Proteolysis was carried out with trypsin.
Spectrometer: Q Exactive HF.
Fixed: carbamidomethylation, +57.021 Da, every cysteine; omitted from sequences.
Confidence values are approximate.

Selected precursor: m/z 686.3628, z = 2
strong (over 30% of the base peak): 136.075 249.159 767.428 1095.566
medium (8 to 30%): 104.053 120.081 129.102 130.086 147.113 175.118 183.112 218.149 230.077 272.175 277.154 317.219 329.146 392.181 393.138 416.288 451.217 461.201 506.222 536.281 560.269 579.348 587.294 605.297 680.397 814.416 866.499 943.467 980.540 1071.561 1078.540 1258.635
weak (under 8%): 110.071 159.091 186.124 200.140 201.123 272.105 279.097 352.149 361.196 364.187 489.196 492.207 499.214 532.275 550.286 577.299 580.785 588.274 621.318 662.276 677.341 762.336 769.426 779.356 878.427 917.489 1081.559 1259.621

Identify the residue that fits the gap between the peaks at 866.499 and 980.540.
Between the peaks lies a gap of 114.041, matching asparagine (N), for which the residue mass is 114.043.

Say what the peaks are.
| m/z | ion |
|---|---|
| 129.102 | y1-H2O |
| 130.086 | y1-NH3 |
| 136.075 | imm Y |
| 147.113 | y1 |
| 200.140 | y2-H2O |
| 201.123 | y2-NH3 |
| 218.149 | y2 |
| 230.077 | internal DN |
| 249.159 | a2 |
| 277.154 | b2 |
| 279.097 | internal YD |
| 317.219 | y3 |
| 329.146 | internal DNV |
| 352.149 | internal STY |
| 364.187 | a3 |
| 392.181 | b3 |
| 393.138 | internal YDN |
| 416.288 | y4 |
| 451.217 | internal VSTY |
| 489.196 | b4-NH3 |
| 492.207 | internal YDNV |
| 506.222 | b4 |
| 577.299 | a5 |
| 579.348 | y5 |
| 605.297 | b5 |
| 680.397 | y6 |
| 767.428 | y7 |
| 866.499 | y8 |
| 980.540 | y9 |
| 1078.540 | y10-NH3 |
| 1095.566 | y10 |
| 1258.635 | y11 |

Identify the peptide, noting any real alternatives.
LYDNVSTYVVAK
Posterior probability: 0.99

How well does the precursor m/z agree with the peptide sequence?
The calculated m/z equals 686.3614; accordingly, the error equals +2.1 ppm.

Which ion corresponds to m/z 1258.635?
The peak at m/z 1258.635 comes from y11, that is, the last 11 residues (YDNVSTYVVAK), charge 1+.

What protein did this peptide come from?
Transmembrane protein 214-A (A0A7M7G2A7), residues 573 to 584.

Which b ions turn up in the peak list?
b2, b3, b4 and b5.